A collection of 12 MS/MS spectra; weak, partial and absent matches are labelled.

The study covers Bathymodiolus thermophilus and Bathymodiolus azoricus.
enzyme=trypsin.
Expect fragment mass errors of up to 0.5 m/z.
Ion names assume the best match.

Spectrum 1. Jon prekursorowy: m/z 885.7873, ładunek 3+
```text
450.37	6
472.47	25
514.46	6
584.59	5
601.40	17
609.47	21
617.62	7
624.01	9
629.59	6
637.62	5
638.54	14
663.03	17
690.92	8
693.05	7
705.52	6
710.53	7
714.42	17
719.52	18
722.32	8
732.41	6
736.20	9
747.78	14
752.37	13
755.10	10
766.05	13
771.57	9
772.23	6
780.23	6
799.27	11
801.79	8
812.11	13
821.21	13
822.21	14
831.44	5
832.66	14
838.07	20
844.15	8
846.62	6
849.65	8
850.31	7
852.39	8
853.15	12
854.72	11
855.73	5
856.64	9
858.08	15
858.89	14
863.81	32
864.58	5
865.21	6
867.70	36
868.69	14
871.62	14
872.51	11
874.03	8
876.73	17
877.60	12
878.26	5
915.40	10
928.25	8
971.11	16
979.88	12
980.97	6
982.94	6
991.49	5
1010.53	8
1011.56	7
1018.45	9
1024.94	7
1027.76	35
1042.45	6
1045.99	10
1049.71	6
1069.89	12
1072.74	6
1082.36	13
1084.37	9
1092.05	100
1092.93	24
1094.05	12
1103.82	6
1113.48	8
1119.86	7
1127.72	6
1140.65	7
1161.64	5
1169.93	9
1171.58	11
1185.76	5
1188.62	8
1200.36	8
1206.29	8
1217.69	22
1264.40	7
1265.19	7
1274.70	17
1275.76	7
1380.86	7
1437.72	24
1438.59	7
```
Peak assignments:
472.47	y4
601.40	y5 +E
714.42	y6 +L
991.49	y8 +NY
1217.69	y10 +PE
609.47	y10^2
1380.86	y11 +Y
690.92	y11^2
747.78	y12^2 +L
1113.48	y18^2
450.37	b7^2
1161.64	b9 +VY
1274.70	b10 +L
1437.72	b11 +Y
719.52	b11^2
832.66	b13^2 +PE
971.11	b15^2 +NY
1027.76	b16^2 +L
1092.05	b17^2 +E
1140.65	b18^2 +P
1275.76	b10+i
1438.59	b11+i
Candidate sequences: {"IWEANREVYLYPENYLEPSLR with an M+1 precursor": "confident"}
Molecular formula: C123H180N30O36
Intensity explained: 34%

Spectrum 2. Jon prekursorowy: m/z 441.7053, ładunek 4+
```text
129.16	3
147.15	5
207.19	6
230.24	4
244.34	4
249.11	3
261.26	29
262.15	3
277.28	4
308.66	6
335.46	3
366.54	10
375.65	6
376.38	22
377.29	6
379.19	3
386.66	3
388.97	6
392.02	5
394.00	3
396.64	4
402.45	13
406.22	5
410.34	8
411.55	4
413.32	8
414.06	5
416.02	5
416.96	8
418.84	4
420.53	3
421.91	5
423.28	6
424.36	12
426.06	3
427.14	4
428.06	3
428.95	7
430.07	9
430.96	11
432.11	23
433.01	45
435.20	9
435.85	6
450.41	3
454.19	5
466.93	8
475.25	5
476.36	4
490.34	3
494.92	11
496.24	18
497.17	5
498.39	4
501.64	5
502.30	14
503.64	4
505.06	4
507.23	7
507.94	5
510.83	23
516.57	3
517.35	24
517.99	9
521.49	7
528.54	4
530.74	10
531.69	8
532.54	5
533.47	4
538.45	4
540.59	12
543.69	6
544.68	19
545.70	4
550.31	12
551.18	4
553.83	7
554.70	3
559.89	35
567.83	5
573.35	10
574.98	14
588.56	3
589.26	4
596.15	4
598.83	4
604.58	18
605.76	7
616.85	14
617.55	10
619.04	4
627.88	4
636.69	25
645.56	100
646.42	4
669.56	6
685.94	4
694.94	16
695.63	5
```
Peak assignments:
147.15	y1 +K
261.26	y2 +N
376.38	y3 +N(deam)
475.25	y4 +V
466.93	y8^2
517.35	y9^2 +T
574.98	y10^2 +D
510.83	y13^3 +HED
559.89	y14^3 +F
416.96	b7^2
494.92	b8^2 +R
616.85	b10^2 +PF
645.56	b11^2 +G
694.94	b12^2 +V
377.29	y3+i
Candidate sequences: {"SFHEDDTRPFGVN(deam)NK": "tentative", "SFHEDDTRPFGVNN(deam)K": "tentative"}
Localization is not certain.

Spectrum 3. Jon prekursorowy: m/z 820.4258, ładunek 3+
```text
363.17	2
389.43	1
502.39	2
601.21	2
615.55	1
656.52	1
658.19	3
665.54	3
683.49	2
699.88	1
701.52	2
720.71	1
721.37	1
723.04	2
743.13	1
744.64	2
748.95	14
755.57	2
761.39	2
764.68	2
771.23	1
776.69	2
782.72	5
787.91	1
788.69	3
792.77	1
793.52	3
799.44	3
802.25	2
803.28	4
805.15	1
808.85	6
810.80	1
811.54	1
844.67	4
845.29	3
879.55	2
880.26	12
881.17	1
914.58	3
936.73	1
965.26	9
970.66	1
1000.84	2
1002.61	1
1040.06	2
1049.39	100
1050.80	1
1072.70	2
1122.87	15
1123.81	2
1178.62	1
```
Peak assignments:
744.64	y6
914.58	y8 +GI
665.54	y12^2
844.67	y16^2
880.26	y17^2 +A
965.26	y19^2 +GI
1000.84	y20^2 +A
1049.39	y21^2 +P
1122.87	y22^2 +M(ox)
748.95	y22^3
782.72	y23^3 +T
363.17	b3 +NTM(ox)
802.25	b17^2
Candidate sequences: {"NTM(ox)PAGIAGADDEKASGIELIITR": "confident"}
Molecular formula: C103H175N29O38S
Intensity explained: 71%

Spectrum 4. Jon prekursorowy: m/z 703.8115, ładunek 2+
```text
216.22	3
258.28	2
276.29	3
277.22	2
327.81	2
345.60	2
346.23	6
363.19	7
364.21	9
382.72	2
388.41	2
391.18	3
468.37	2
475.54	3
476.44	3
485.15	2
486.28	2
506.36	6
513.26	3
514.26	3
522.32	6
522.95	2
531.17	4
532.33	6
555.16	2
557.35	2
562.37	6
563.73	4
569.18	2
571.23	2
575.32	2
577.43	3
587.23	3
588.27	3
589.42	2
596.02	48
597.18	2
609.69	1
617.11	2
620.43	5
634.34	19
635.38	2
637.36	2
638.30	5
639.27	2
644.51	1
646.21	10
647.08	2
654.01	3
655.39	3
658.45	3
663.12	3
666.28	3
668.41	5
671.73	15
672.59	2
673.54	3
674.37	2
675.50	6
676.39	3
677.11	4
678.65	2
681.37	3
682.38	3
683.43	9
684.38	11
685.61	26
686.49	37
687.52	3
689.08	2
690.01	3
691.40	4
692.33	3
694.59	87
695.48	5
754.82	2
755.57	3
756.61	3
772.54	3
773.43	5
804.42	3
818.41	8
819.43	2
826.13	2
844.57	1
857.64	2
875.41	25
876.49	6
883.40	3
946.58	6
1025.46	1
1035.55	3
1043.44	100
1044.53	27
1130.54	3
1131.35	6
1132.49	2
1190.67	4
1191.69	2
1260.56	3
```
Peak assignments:
276.29	y2 +EK
391.18	y3 +D
506.36	y4 +D
577.43	y5 +A
634.34	y6 +G
818.41	y8 +IA
875.41	y9 +G
946.58	y10 +A
1043.44	y11 +P
1190.67	y12 +M(ox)
596.02	y12^2
646.21	y13^2 +T
364.21	b3 +N(deam)TM(ox)
532.33	b5 +PA
773.43	b8 +GIA
1260.56	b13
258.28	y2-H2O
346.23	b3-H2O
514.26	b5-H2O
571.23	b6-H2O
684.38	b7-H2O
883.40	b10-H2O
694.59	prec-H2O^2
635.38	y6+i
819.43	y8+i
876.49	y9+i
1044.53	y11+i
1191.69	y12+i
Candidate sequences: {"N(deam)TM(ox)PAGIAGADDEK": "leaning", "NTM(ox)PAGIAGADDEK with an M+1 precursor": "doubtful"}
The 1 Da shift has two readings: isotope or deamidation.

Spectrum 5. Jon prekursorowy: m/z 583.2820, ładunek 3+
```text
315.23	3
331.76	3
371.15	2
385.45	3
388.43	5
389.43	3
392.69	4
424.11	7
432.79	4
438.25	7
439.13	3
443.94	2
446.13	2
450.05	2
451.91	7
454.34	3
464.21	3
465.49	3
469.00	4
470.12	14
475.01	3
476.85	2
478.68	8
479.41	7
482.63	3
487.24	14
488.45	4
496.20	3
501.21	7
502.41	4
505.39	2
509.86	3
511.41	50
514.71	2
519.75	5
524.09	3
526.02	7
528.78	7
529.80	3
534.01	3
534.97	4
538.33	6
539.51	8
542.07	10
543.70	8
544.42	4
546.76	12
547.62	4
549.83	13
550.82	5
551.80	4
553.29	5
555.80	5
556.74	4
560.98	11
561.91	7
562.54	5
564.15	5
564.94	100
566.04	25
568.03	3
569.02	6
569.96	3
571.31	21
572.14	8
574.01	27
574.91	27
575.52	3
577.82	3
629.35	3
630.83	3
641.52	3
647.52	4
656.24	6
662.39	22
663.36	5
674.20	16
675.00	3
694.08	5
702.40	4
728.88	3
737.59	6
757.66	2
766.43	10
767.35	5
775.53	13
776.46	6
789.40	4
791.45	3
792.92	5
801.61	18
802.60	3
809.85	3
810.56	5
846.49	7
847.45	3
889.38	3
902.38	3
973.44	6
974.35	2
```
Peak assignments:
438.25	y3 +YQK
662.39	y5 +SH
775.53	y6 +I
846.49	y7 +A
574.01	y10^2 +GNE
674.20	y12^2 +AE
766.43	y14^2 +GK
511.41	y14^3
549.83	y15^3 +N(deam)
902.38	b9
973.44	b10 +A
487.24	b10^2
801.61	b15^2
564.94	y10-H2O^2
663.36	y5+i
776.46	y6+i
847.45	y7+i
974.35	b10+i
Candidate sequences: {"TN(deam)GKAEGNEAISHYQK": "fairly confident", "TNGKAEGN(deam)EAISHYQK": "doubtful"}
Localization is not certain.
Molecular formula: C73H114N22O28
Intensity explained: 43%

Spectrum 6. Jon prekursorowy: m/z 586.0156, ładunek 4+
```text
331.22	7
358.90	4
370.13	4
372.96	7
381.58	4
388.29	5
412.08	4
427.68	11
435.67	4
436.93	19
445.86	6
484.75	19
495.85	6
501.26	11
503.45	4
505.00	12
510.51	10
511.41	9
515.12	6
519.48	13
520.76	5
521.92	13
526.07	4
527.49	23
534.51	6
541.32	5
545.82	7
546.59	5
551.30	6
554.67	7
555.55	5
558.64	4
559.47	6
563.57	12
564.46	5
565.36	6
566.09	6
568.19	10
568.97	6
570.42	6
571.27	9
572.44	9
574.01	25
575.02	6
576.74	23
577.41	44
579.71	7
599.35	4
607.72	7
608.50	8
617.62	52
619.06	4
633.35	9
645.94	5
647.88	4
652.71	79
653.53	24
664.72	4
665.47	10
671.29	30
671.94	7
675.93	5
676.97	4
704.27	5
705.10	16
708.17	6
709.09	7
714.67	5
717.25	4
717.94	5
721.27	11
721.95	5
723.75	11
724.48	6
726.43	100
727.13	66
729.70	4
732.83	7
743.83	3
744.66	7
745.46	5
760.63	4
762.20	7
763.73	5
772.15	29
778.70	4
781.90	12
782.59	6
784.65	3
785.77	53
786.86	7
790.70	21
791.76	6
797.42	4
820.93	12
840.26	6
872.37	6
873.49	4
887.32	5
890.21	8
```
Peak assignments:
617.62	y10^2
652.71	y11^2 +A
726.43	y12^2 +F
484.75	y12^3
790.70	y13^2 +Q
671.29	y18^3
331.22	b4
890.21	b10
519.48	b11^2 +F
571.27	a8
527.49	y13^3 or y4
Candidate sequences: {"GN(deam)GTGGPGYQFADEFSDLKHDK": "fairly confident"}
Molecular formula: C102H145N27O37
Intensity explained: 31%

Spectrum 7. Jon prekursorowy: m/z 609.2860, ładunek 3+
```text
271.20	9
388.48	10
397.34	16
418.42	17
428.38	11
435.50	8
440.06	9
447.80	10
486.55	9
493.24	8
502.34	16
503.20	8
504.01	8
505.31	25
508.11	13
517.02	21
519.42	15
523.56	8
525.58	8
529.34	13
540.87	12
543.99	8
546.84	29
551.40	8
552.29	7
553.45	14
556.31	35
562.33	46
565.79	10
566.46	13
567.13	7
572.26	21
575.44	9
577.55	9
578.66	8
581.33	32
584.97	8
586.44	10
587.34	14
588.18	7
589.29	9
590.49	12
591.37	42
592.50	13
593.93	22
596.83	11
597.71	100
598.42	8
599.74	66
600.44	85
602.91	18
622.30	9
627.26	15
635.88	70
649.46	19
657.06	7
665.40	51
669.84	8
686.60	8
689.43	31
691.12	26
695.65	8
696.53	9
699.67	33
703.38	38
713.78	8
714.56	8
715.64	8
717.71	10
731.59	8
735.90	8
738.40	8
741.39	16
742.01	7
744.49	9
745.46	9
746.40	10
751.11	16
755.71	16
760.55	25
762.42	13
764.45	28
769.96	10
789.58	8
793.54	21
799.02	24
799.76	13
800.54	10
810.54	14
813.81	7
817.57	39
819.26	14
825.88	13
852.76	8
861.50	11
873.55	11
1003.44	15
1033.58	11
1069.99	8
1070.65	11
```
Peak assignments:
665.40	y5
793.54	y6 +Q
447.80	y7^2 +T
505.31	y8^2 +D
562.33	y9^2 +N
635.88	y10^2 +F
699.67	y11^2 +Q
764.45	y12^2 +E
428.38	b4
556.31	b5 +Q
703.38	b6 +F
1033.58	b9 +NDT
581.33	b10^2 +Q
696.53	b12^2 +N(deam)D
769.96	b13^2 +F
271.20	a3 or y2-NH3
817.57	b14-H2O^2 or b7
Candidate sequences: {"GLQEQFNDTQN(deam)DFIR": "fairly confident"}
Molecular formula: C78H116N22O29
Intensity explained: 28%

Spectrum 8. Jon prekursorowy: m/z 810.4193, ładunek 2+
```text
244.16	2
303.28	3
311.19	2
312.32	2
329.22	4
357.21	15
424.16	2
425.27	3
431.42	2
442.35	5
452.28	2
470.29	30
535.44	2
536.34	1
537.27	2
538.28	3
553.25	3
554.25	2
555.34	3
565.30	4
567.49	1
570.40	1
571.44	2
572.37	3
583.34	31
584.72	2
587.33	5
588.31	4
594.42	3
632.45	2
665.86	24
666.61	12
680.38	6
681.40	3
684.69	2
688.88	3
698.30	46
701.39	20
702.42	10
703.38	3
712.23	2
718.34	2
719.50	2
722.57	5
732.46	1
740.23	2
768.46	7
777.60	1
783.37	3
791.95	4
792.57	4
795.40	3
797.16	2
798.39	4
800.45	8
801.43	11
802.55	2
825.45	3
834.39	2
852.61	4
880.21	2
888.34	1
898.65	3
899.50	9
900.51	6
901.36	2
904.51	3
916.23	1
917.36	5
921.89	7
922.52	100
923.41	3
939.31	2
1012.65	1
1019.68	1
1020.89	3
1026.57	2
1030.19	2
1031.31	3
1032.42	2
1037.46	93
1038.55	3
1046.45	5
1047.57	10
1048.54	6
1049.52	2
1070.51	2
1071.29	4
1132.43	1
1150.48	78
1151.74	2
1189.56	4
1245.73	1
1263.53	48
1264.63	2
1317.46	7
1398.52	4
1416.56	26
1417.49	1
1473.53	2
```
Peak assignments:
303.28	y3 +VGK
431.42	y4 +Q
594.42	y5 +Y
768.46	y7 +SS
825.45	y8 +G
922.52	y9 +P
1037.46	y10 +D
1150.48	y11 +I
1263.53	y12 +I
632.45	y12^2
688.88	y13^2 +I
244.16	b3 +N(deam)GA
357.21	b4 +I
470.29	b5 +I
583.34	b6 +I
698.30	b7 +D
795.40	b8 +P
852.61	b9 +G
1189.56	b12 +SSY
1317.46	b13 +Q
1416.56	b14 +V
904.51	y9-H2O
565.30	b6-H2O
680.38	b7-H2O
1398.52	b14-H2O
329.22	a4
442.35	a5
555.34	a6
801.43	prec-H2O^2
923.41	y9+i
1038.55	y10+i
1264.63	y12+i
1417.49	b14+i
Candidate sequences: {"N(deam)GAIIIDPGSSYQVGK": "confident"}
Molecular formula: C71H114N18O25
Intensity explained: 69%

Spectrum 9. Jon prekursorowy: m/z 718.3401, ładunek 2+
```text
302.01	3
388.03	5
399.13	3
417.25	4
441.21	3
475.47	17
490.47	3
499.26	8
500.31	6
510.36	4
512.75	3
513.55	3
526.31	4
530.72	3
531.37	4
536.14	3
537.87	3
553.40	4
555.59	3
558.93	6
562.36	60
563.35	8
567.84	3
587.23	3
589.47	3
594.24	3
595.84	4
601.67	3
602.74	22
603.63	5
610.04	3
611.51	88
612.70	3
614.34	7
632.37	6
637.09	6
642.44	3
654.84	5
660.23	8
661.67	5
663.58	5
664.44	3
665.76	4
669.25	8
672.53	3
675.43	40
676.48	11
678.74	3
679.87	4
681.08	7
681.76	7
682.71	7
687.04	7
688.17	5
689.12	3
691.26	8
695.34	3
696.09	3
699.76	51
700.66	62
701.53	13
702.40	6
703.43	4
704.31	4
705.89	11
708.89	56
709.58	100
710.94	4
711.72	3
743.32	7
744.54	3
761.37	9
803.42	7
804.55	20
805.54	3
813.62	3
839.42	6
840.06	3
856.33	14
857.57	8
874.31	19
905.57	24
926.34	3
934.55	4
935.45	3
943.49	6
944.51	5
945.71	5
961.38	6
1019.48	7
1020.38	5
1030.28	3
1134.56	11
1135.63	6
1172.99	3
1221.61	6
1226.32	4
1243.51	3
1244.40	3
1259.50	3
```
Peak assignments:
475.47	y4
562.36	y5 +S
675.43	y6 +L
804.55	y7 +E
905.57	y8 +T
1019.48	y9 +N
1134.56	y10 +N(deam)
1221.61	y11 +S
611.51	y11^2
417.25	b4
632.37	b6 +NT
761.37	b7 +E
874.31	b8 +L
961.38	b9 +S
399.13	b4-H2O
614.34	b6-H2O
743.32	b7-H2O
856.33	b8-H2O
943.49	b9-H2O
1243.51	b12-H2O
709.58	prec-H2O^2
563.35	y5+i
676.48	y6+i
805.54	y7+i
1020.38	y9+i
1135.63	y10+i
1244.40	b12-H2O+i
Candidate sequences: {"VDSN(deam)NTELSSNVR": "fairly confident", "VDSNN(deam)TELSSNVR": "doubtful"}
Localization is not certain.
Molecular formula: C56H94N18O26
Intensity explained: 49%

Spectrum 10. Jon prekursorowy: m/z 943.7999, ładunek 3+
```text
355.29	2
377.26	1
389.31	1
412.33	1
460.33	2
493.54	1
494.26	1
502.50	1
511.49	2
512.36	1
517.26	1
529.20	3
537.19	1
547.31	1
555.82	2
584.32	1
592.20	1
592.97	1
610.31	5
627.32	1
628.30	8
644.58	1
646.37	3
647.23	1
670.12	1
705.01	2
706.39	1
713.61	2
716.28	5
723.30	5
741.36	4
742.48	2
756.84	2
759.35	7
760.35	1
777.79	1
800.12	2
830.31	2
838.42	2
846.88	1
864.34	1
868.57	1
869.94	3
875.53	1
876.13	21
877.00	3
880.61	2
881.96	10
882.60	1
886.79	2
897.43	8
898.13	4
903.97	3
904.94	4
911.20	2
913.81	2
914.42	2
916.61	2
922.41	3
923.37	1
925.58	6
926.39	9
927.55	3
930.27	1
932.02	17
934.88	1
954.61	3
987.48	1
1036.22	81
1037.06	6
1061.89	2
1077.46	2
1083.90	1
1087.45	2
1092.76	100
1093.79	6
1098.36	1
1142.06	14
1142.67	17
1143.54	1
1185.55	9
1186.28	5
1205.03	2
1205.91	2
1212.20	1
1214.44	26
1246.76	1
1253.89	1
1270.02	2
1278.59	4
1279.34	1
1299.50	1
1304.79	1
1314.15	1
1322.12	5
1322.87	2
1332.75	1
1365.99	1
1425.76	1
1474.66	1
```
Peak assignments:
756.84	y15^2
897.43	y18^2 +PIA
954.61	y19^2 +N
1036.22	y20^2 +Y
1092.76	y21^2 +I
1142.06	y22^2 +V
1185.55	y23^2 +S
1214.44	y24^2 +G
1278.59	y25^2 +E
1322.12	y26^2 +S
881.96	y26^3
646.37	b7
759.35	b8 +I
922.41	b9 +Y
529.20	b6-H2O
628.30	b7-H2O
741.36	b8-H2O
876.13	y26-H2O^3 or y26-NH3^3
647.23	b7+i
742.48	b8-H2O+i
760.35	b8+i
923.37	b9+i
Candidate sequences: {"VSSEGSVIYNPIASGDSGGTIVYEKN(deam)GK": "fairly confident"}
Molecular formula: C122H193N31O46
Intensity explained: 62%

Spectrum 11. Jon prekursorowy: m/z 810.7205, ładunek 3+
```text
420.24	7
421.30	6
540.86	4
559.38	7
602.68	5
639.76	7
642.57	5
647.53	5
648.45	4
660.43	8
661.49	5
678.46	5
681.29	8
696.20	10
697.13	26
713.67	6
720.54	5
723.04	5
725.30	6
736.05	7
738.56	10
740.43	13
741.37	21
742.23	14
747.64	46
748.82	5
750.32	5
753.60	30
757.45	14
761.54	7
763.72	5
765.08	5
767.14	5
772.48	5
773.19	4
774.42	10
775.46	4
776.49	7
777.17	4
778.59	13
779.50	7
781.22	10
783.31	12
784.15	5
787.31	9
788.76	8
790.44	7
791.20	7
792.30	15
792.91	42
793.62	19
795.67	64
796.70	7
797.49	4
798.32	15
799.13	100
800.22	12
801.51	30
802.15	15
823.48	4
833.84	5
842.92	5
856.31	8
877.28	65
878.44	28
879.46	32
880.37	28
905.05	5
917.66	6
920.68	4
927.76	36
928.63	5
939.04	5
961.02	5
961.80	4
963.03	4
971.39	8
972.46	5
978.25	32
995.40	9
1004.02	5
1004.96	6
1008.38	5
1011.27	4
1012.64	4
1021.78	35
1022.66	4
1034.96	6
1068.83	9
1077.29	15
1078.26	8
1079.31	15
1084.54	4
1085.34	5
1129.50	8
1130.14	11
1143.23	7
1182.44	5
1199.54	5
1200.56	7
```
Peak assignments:
795.67	y15^2
877.28	y16^2 +Y
927.76	y17^2 +T
978.25	y18^2 +T
1021.78	y19^2 +S
1079.31	y20^2 +D
1129.50	y21^2 +T
753.60	y21^3
660.43	b7-H2O
995.40	b10-H2O
661.49	b7-H2O+i
Candidate sequences: {"TATDSTTYN(deam)GFTTISTNALGHQK": "tentative", "TATDSTTYNGFTTISTN(deam)ALGHQK": "doubtful", "TATDSTTYNGFTTISTNALGHQ(deam)K": "doubtful"}
Localization is not certain.

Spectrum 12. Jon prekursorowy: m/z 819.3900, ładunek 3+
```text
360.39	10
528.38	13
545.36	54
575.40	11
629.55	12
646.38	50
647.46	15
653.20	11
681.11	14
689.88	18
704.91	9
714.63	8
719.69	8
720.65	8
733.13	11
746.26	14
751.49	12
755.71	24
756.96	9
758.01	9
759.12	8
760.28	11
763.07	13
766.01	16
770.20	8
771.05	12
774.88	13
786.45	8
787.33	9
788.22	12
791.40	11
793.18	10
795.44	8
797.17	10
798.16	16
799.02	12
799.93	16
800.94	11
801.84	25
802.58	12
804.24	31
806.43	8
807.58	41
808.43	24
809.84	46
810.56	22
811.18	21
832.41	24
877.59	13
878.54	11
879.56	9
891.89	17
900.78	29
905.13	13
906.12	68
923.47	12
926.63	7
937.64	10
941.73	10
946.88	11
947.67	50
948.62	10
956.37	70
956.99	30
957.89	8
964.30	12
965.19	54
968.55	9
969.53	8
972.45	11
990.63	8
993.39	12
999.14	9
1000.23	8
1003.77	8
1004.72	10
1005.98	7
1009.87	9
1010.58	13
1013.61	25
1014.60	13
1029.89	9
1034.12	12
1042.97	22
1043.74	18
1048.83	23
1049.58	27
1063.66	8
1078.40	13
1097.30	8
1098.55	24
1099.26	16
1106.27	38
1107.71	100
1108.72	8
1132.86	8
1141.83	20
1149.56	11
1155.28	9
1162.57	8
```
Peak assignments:
360.39	y3 +NAR
545.36	y5 +NA
646.38	y6 +T
832.41	y7 +W
947.67	y8 +D
1078.40	y9 +M
766.01	y13^2
900.78	y16^2 +GLV
965.19	y17^2 +E
1042.97	y19^2 +GV
1107.71	y20^2 +E
926.63	b9
1063.66	b10 +H
1162.57	b11 +V
755.71	b14^2 +SEM
906.12	b16^2 +DW
956.37	b17^2 +T
1013.61	b18^2 +N
1106.27	b20^2 +AN
1141.83	b21^2 +A
1097.30	b20-H2O^2
647.46	y6+i
948.62	y8+i
Candidate sequences: {"IEEGVEGLVHVSEMDWTNANAR": "confident"}
Molecular formula: C104H162N30O37S
Intensity explained: 41%